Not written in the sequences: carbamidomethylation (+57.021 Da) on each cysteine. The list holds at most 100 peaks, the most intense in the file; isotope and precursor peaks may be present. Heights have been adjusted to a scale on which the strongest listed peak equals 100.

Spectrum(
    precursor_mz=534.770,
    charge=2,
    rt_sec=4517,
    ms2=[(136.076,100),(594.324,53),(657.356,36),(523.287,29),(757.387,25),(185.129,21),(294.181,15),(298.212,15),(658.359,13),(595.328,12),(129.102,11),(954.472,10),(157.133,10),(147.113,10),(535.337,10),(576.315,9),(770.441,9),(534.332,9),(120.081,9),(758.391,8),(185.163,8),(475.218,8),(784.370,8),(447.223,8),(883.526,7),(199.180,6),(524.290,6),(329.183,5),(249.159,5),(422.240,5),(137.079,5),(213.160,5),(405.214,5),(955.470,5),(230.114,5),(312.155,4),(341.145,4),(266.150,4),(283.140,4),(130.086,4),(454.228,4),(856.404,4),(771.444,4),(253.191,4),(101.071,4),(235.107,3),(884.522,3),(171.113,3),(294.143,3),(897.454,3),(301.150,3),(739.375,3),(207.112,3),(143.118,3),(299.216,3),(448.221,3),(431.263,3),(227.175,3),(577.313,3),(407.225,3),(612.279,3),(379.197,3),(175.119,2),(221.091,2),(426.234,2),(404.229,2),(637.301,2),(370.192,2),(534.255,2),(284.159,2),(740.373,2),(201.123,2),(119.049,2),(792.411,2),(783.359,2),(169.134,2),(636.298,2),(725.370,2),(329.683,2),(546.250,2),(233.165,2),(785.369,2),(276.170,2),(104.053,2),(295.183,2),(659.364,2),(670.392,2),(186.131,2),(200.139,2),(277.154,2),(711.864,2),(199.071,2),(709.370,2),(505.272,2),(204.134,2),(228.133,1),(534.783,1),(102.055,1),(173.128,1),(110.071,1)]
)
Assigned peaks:
147.113 → y1
294.181 → y2
422.240 → y3
523.287 → y4
594.324 → y5
757.387 → y6
379.197 → y6^2
199.071 → b2
312.155 → b3
475.218 → b4
546.250 → b5
129.102 → y1-H2O
130.086 → y1-NH3
276.170 → y2-H2O
277.154 → y2-NH3
404.229 → y3-H2O
405.214 → y3-NH3
505.272 → y4-H2O
576.315 → y5-H2O
739.375 → y6-H2O
370.192 → y6-H2O^2
294.143 → b3-H2O
284.159 → a3
447.223 → a4
173.128 → internal SL-CO
201.123 → internal SL
207.112 → internal YA-CO
230.114 → internal TQ
235.107 → internal YA
283.140 → internal ATQ-H2O
301.150 → internal ATQ
448.221 → internal ATQF
101.071 → immonium Q
120.081 → immonium F
136.076 → immonium Y
137.079 → immonium Y M+1
295.183 → y2 M+1
524.290 → y4 M+1
595.328 → y5 M+1
740.373 → y6-H2O M+1
758.391 → y6 M+1
Proposed peptide: [-17.0265]-QSLYATQFK
Confidence: 99%
Molecular formula: C50H73N11O15; Stretches of unproven order: Q1-S2
Likely interfering peptide: LALLPENIGK, 2+, precursor 534.33. Ions: b2 185.129, y2 204.134, b3 298.212, y4 431.263, y6 657.356, y7 770.441, y8 883.526

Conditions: Proteolytic enzyme: trypsin. Data were collected with HCD fragmentation on Orbitrap Exploris 480.